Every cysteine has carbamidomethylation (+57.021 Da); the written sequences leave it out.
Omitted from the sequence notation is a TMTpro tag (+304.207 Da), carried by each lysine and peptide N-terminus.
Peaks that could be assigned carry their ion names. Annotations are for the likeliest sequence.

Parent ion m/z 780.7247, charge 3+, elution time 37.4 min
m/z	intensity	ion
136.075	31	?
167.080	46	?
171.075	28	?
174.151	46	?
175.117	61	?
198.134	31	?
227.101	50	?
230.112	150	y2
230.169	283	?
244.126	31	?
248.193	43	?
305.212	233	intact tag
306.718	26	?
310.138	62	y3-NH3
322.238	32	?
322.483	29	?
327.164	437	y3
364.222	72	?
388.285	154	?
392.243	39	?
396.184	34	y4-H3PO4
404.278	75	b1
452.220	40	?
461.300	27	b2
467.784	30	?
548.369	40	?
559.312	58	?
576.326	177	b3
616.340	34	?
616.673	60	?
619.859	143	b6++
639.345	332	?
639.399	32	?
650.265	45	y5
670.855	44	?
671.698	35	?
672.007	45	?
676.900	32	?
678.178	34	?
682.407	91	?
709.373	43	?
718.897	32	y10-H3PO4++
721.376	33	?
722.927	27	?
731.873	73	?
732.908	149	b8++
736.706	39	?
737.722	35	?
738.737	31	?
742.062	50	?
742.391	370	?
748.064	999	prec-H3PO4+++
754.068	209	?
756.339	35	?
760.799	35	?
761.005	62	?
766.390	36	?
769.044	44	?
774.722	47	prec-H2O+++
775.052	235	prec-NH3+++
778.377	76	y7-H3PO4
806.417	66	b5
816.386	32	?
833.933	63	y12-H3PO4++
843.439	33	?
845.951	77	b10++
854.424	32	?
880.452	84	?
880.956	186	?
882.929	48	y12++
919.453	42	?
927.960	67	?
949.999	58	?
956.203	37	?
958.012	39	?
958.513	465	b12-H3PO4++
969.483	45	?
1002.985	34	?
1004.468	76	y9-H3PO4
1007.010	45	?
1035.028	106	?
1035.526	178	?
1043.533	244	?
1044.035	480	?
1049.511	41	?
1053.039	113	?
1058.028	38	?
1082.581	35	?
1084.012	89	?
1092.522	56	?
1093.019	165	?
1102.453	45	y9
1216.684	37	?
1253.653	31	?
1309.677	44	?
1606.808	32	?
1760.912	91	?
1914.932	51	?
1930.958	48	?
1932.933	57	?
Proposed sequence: VGDTEKPEPERS(ph)PPN (99%)
Mods: phosphorylation on S12
Molecular formula: C85[13C]14H161N22[15N]4O36P
Calculated mass: 2339.1656 Da
Error: -5.7 ppm

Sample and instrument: The study's record names Homo sapiens and Bos taurus. Sample details: strain: Expi293; material: cell line tryptic peptides; treatment: pooled quench conditions; extract: phosphopeptide enriched (Zr IMAC); pooled channels: Tris, hydroxylamine, methylamine quench. Digest: trypsin. Data were collected with HCD fragmentation on Orbitrap Ascend.